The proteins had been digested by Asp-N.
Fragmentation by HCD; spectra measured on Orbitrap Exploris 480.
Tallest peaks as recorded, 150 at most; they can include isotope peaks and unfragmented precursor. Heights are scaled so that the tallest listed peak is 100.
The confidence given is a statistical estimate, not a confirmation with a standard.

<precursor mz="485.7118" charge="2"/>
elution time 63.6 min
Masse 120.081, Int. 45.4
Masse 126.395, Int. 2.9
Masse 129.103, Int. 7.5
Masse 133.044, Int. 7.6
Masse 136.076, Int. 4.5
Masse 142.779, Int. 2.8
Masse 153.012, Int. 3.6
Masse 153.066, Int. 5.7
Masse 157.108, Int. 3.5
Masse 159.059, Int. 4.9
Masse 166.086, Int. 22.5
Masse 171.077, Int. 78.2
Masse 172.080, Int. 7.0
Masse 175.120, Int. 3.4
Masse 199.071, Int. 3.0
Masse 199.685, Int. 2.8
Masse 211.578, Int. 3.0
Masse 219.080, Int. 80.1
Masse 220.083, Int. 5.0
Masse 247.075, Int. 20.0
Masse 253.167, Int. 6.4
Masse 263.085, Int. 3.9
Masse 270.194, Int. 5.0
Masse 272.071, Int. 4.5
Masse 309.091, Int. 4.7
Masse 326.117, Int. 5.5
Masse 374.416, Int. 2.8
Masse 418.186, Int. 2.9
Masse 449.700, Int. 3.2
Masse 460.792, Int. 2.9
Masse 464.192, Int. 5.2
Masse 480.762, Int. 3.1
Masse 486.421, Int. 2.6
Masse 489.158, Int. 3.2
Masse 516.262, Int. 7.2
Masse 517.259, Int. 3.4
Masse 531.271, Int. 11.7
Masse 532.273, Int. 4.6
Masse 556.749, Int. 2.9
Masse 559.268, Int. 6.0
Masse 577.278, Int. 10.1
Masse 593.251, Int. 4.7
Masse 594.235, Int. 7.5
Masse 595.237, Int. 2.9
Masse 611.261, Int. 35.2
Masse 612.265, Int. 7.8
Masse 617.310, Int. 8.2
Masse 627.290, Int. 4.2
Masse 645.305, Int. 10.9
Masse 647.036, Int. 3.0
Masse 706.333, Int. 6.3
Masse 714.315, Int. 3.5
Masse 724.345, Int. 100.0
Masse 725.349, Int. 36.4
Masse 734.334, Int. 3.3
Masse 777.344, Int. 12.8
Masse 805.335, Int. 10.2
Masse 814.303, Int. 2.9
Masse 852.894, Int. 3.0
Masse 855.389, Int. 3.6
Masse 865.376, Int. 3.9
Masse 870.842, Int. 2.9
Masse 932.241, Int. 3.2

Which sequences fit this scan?
DMLREC[Carbamidomethyl]F, secure

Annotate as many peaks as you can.
166.086 y1 +F, 326.117 y2 +C[Carbamidomethyl], 611.261 y4 +RE, 724.345 y5 +L, 855.389 y6 +M, 247.075 b2 +DM, 516.262 b4 +LR, 645.305 b5 +E, 805.335 b6 +C[Carbamidomethyl], 593.251 y4-H2O, 594.235 y4-NH3, 706.333 y5-H2O, 627.290 b5-H2O, 219.080 a2, 617.310 a5, 777.344 a6, 270.194 int(LR), 559.268 int(LREC[Carbamidomethyl]), 120.081 imm F, 133.044 imm C(cam), 220.083 a2 iso1, 595.237 y4-NH3 iso1, 612.265 y4 iso1, 725.349 y5 iso1

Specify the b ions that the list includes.
b2, b4, b5 and b6.

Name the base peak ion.
mz=724.345; ion=y5; description=the last 5 residues (LRECF), charge 1+

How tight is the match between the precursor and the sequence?
That is an error of +4.3 ppm, since the calculated m/z is 485.7097.